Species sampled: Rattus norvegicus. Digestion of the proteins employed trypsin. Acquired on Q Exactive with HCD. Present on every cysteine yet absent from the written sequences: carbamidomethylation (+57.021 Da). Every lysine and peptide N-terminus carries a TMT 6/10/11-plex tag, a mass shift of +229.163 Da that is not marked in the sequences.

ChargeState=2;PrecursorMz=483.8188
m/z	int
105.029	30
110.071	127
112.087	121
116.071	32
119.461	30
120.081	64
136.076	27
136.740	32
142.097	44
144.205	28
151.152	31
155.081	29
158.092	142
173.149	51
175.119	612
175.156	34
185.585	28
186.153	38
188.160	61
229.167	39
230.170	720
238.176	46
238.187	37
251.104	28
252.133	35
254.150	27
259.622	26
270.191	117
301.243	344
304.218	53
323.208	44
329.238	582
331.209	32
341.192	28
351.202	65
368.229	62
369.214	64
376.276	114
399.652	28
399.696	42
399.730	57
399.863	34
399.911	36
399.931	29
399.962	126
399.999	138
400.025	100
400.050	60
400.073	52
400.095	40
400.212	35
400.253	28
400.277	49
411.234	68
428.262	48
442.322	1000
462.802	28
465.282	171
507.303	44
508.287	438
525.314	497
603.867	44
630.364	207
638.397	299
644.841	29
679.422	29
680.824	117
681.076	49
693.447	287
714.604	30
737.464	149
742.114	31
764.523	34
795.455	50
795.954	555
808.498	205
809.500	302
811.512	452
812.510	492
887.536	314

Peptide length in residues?
7 amino acid residues.

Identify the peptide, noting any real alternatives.
#1 VIPPGVR 0.99

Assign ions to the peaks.
| m/z | ion |
|---|---|
| 442.322 | b2+ |
| 230.170 | whole tag |
| 175.119 | y1+ |
| 329.238 | b1+ |
| 525.314 | y5+ |
| 508.287 | y5-NH3+ |
| 301.243 | a1+ |
| 638.397 | y6+ |
| 693.447 | b5+ |
| 158.092 | y1-NH3+ |
| 112.087 | imm(R-NH3) |
| 411.234 | y4-NH3+ |
| 351.202 | internal-PPGV |
| 428.262 | y4+ |
| 252.133 | internal-PPG |
| 331.209 | y3+ |
| 155.081 | internal-PG |
| 254.150 | internal-PGV |

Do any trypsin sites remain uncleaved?
None.

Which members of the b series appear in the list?
b1, b2 and b5.

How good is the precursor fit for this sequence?
Error +0.6 ppm vs. calculated m/z 483.8185.